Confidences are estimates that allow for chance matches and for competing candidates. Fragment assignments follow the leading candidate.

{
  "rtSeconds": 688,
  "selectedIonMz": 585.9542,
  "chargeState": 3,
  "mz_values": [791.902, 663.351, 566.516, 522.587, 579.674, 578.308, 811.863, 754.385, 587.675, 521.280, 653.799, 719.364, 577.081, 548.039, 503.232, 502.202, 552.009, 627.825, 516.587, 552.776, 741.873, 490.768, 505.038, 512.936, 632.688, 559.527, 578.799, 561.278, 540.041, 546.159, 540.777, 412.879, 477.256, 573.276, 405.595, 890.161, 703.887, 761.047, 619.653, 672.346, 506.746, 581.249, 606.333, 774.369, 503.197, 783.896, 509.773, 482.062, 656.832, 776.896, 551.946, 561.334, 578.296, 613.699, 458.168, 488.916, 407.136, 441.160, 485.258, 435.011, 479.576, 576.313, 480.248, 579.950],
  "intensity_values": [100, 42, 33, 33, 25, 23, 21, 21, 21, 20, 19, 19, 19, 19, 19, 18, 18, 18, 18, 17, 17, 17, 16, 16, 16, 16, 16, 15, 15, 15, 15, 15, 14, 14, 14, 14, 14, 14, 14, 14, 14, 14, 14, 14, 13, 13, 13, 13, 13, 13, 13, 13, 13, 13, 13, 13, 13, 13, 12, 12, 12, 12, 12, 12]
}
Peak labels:
509.773: y10(2+)
578.296: y11(2+) +H
627.825: y12(2+) +V
663.351: y13(2+) +A
485.258: y14(3+) +Q
791.902: y15(2+) +E
502.202: b4
579.950: p-H2O(3+)
578.799: y11(2+) M+1
Likeliest peptide: [Acetyl]-MEQAVHGESKRGQVTG (prob. 0.90)
Modifications: acetylation on the N-terminus; Molecular formula: C71H118N24O26S; Monoisotopic mass: 1754.8370 Da; Matched intensity: 22%; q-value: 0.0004; Source protein: Sterol-4-alpha-carboxylate 3-dehydrogenase, decarboxylating (Nsdhl, Q9R1J0); Protein positions: 1-16; Precursor neutral mass: 1754.841 Da

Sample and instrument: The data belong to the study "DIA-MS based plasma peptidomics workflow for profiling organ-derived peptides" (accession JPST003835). The origin of the sample is Mus musculus. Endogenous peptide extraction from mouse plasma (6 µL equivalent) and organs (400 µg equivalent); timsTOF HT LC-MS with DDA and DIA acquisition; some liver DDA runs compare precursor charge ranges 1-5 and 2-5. The sample: material: liver; extract: endogenous peptide extract. Measurement was carried out with no protease digestion. The mass spectrometer used for acquisition was timsTOF HT.